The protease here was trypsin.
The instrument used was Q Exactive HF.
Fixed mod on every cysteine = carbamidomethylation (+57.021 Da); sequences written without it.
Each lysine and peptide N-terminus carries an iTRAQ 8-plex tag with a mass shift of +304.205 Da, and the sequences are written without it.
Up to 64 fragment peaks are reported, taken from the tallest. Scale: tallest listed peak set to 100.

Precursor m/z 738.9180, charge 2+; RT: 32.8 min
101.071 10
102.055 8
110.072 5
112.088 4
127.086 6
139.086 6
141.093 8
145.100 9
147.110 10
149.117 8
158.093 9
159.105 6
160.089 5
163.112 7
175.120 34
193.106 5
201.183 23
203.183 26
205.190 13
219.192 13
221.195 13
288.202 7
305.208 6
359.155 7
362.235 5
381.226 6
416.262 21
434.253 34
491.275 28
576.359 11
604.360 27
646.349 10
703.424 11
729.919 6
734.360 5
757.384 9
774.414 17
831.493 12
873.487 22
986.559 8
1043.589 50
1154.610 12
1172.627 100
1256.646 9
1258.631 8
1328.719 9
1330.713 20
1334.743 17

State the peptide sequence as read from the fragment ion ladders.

Neutral precursor mass: 1475.821 Da, from m/z 738.9180 at charge 2+.

Starting from water plus a proton (19.018), the y series reads from the C-terminus:
y1 175.120: +156.102 = R
y2 288.202: +113.082 = L/I
y3 416.262: +128.060 = Q
y5 646.349: +230.087 = a gap that may be E + T (this step gives no order)
y6 774.414: +128.065 = Q
y7 873.487: +99.073 = V
y8 986.559: +113.072 = L/I
y9 1043.589: +57.030 = G
From the end of the y ladder to the whole peptide (MH+): 433.24 = E with the terminal +304.21

b ions in order from the N-terminus, measured from a proton (1.007):
b1 434.253: +433.246 = E with the terminal +304.21
b2 491.275: +57.022 = G
b3 604.360: +113.085 = L/I
b4 703.424: +99.064 = V
b5 831.493: +128.069 = Q

Result: EGLVQ[230.087]QLR, incomplete where a mass is shown. Any L could be I.

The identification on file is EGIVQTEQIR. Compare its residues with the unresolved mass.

Gap 230.087 -> TE (230.090)
Whole peptide: calculated 1475.825 Da, measured 1475.821.

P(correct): 99%
Matched peaks: 1172.627 [b(8)-NH3]; 1043.589 [y(9)]; 175.120 [y(1)]; 434.253 [b(1)]; 491.275 [b(2)]; 604.360 [b(3)]; 873.487 [y(7)]; 416.262 [y(3)]; 774.414 [y(6)]; 831.493 [b(5)]; 576.359 [a(3)]; 703.424 [b(4)]; 646.349 [y(5)]; 101.071 [immonium Q]; 158.093 [y(1)-NH3]; 757.384 [y(6)-NH3]; 102.055 [immonium E]; 986.559 [y(8)]; 359.155 [int(QTE)]; 288.202 [y(2)]; 729.919 [prec-H2O²⁺]; 112.088 [immonium R-NH3]